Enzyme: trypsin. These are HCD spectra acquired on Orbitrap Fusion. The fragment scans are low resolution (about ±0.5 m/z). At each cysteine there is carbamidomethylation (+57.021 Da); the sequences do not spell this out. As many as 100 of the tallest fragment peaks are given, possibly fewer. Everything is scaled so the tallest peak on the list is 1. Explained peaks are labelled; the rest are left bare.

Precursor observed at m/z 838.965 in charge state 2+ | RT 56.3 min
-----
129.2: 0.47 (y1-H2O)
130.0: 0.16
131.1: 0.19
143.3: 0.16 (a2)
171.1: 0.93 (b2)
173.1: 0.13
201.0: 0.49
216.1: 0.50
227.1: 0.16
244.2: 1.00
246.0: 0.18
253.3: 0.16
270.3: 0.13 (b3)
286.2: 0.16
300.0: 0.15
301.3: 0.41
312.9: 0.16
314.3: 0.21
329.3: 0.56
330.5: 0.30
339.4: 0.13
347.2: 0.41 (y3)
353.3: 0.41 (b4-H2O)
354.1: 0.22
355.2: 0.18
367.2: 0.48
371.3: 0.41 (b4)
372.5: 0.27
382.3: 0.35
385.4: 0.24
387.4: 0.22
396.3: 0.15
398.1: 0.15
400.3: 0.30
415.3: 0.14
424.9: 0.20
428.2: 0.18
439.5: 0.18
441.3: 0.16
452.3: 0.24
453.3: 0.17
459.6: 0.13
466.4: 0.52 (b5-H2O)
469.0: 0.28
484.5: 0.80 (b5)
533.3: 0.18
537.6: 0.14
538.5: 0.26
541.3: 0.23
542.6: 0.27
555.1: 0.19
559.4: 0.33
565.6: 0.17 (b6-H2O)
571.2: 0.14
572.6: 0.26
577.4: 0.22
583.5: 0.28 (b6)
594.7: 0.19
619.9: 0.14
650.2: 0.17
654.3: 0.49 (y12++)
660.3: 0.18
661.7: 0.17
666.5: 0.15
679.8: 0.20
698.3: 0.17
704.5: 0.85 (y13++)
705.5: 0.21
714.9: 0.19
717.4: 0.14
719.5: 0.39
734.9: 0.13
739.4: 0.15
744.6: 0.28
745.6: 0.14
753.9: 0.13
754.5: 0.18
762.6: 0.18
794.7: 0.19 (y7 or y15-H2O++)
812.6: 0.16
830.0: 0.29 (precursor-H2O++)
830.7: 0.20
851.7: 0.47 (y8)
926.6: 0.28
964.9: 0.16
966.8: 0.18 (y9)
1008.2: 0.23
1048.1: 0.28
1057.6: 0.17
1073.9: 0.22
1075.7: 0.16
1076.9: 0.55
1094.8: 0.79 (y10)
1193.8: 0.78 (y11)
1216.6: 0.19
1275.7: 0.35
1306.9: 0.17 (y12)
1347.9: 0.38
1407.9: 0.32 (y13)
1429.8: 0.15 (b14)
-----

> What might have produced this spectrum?
#1 AVVTLVQDGDGFKVTK	0.99

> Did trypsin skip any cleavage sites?
1 (after K13).

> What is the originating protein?
OsmC family peroxiredoxin (BK022_12740, A0A1S1P070), residues 81 to 96; the same sequence is also encoded elsewhere (other genes: 2).